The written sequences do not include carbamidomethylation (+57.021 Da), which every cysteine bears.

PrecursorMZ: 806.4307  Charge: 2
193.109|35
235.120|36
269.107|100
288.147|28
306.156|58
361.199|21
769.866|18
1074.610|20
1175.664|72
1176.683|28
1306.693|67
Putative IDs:
#1 APHMTGGGIVHGPKPR: weak, 60%
Peaks accounted for:
* 269.107 = int(HM)
* 1175.664 = y12
* 1306.693 = y13
* 306.156 = b3
* 235.120 = int(PH)
* 288.147 = b3-H2O
* 1074.610 = y11

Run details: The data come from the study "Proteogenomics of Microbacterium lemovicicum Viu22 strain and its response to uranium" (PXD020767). The sample comes from Microbacterium sp. LEw-1055. Recorded for this sample: strain: Viu22. enzyme=trypsin. The experiment used Q Exactive HF as its mass spectrometer.